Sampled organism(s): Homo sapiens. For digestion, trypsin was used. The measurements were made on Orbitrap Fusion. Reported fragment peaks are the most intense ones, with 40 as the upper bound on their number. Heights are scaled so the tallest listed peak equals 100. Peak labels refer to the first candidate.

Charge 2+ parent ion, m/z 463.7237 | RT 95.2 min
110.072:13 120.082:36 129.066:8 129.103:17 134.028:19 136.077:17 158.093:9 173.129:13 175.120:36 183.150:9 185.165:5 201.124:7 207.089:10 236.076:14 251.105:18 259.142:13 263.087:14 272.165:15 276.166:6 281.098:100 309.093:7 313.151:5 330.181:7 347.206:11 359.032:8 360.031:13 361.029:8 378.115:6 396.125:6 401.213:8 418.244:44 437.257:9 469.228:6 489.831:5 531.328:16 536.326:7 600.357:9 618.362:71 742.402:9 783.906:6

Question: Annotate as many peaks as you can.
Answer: y1+ +R at 175.120 | y2+ +T at 276.166 | y3+ +A at 347.206 | y4+ +A at 418.244 | y5+ +L at 531.328 | y6+ +S at 618.362 | b2+ +C[+58.0055]F at 309.093 | b3+ +S at 396.125 | y1-NH3+ at 158.093 | y2-NH3+ at 259.142 | y3-NH3+ at 330.181 | y4-NH3+ at 401.213 | b3-H2O+ at 378.115 | a1+ at 134.028 | a2+ at 281.098 | int SL-CO at 173.129 | int SL at 201.124 | int SLA at 272.165 | immonium F at 120.082

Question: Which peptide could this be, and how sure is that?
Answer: C[+58.0055]FSLAATR (0.99)

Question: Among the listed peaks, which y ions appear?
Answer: y1, y2, y3, y4, y5 and y6.